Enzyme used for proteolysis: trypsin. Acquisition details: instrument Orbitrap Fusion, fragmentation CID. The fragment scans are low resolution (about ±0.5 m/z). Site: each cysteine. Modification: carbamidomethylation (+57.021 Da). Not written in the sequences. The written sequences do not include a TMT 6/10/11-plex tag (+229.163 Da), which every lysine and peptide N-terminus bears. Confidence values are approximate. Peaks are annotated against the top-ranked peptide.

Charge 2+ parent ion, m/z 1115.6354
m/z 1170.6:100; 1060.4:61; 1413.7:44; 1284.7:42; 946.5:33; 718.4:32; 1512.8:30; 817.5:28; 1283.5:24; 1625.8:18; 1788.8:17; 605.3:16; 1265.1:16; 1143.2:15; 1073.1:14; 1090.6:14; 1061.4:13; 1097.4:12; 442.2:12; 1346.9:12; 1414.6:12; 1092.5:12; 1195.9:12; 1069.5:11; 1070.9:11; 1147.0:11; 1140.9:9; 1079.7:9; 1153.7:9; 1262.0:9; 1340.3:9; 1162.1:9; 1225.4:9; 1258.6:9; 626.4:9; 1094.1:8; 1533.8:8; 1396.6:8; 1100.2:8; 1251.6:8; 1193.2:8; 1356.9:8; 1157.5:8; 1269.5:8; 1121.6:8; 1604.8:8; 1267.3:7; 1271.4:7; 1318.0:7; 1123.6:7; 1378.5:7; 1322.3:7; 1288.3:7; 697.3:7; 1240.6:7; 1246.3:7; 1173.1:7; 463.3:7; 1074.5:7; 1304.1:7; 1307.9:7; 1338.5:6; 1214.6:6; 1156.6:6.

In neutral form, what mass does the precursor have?
First m/z − 1.00728, then × 2: 2229.256 Da.

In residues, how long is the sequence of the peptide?
16 residues in total.

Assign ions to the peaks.
* 442.2 = b2+
* 463.3 = y2+
* 605.3 = b3+
* 626.4 = y3+
* 697.3 = y4+
* 718.4 = b4+
* 817.5 = b5+
* 946.5 = b6+
* 1060.4 = b7+
* 1061.4 = b7+ isotope
* 1157.5 = b8+
* 1170.6 = y9+
* 1214.6 = b9+
* 1284.7 = y10+
* 1396.6 = y11-NH3+
* 1413.7 = y11+
* 1414.6 = y11+ isotope
* 1512.8 = y12+
* 1533.8 = b12+
* 1604.8 = b13+
* 1625.8 = y13+
* 1788.8 = y14+

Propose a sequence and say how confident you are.
LVYLVENPGGYVAYSK (99%)

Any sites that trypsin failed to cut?
No missed cleavages.

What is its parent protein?
Transferrin receptor protein 1 (TFRC, P02786), residues 209 to 224.

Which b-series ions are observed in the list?
b2, b3, b4, b5, b6, b7, b8, b9, b12 and b13.

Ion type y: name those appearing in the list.
y2, y3, y4, y9, y10, y11, y12, y13 and y14.